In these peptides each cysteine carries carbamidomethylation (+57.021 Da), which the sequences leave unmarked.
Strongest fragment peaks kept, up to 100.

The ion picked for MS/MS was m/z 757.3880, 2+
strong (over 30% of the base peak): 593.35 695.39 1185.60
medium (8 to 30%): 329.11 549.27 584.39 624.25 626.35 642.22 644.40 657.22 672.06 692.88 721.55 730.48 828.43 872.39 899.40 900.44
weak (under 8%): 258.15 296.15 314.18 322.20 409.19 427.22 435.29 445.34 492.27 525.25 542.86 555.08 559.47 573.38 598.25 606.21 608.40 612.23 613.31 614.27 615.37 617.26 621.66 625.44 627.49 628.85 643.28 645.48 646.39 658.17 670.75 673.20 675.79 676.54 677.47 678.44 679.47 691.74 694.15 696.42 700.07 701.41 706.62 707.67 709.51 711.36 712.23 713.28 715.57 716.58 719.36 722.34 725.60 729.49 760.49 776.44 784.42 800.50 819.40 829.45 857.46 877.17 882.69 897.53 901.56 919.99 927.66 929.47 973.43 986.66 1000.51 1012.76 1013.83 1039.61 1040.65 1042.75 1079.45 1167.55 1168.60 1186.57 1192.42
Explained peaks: [(322.20, "y(2)"), (435.29, "y(3)"), (549.27, "y(4)"), (872.39, "y(7)"), (973.43, "y(8)"), (1185.60, "y(10)"), (593.35, "y(10)(2+)"), (657.22, "y(12)(2+)"), (692.88, "y(13)(2+)"), (258.15, "b(3)"), (329.11, "b(4)"), (642.22, "b(7)"), (1079.45, "b(11)"), (644.40, "y(5)-H2O"), (1167.55, "y(10)-H2O"), (1168.60, "y(10)-NH3"), (584.39, "y(10)-H2O(2+)"), (624.25, "b(7)-H2O"), (625.44, "b(7)-H2O iso1"), (643.28, "b(7) iso1"), (645.48, "y(5)-H2O iso1"), (1186.57, "y(10) iso1")]
Leading candidate: [Acetyl]-SAGAPDTLPLNLM[Oxidation]R, firm
PTMs: acetylation on the N-terminus and oxidation on M13
Intensity explained: 39%
Bond coverage: 9 of 13
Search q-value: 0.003
Observed mass: 1512.761 Da

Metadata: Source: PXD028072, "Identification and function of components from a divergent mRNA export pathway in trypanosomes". In terms of species, the sample is from Trypanosoma cruzi Dm28c. The sample: strain: Dm28c; genotype: wild type. The digesting enzyme was trypsin. Run on LTQ Orbitrap XL ETD. The fragment scans are low resolution (about ±0.5 m/z).